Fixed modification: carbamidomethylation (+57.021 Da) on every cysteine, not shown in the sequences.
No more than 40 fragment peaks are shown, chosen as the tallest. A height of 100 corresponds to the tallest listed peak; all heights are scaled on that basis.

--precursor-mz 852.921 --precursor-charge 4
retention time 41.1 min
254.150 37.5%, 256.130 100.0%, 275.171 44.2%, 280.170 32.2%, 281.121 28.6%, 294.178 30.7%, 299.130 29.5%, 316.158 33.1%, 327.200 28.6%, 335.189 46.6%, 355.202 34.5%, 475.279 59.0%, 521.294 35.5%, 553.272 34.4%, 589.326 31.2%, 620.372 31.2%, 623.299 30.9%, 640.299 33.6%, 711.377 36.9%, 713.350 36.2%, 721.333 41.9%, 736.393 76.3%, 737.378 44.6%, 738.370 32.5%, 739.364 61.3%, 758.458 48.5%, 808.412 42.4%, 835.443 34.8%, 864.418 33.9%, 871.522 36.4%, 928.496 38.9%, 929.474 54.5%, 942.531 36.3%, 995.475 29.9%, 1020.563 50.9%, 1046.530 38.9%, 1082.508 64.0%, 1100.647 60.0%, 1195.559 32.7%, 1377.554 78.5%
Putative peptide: SEVM[Oxidation]NNSESHFVPNSLIGVGVLSCVFNSLAGK (low, 60%)
Measured neutral mass: 3407.655 Da
Annotated peaks: y3 = 275.171, y5 = 475.279, y6 = 589.326, y7 = 736.393, y8 = 835.443, y9 = 995.475, y10 = 1082.508, b12 = 1377.554, int. PNS-H2O = 281.121, int. PNS = 299.130, int. IGVG = 327.200

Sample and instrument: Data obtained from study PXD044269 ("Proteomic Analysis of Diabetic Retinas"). In terms of species, the sample is from Mus musculus. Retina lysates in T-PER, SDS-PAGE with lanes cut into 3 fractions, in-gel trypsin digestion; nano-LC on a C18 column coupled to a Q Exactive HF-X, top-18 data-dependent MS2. Sample conditions: strain: C57BL/6J; material: retina; extract: global proteome (no glycan enrichment). Digestion was done with trypsin. Fragmentation | HCD.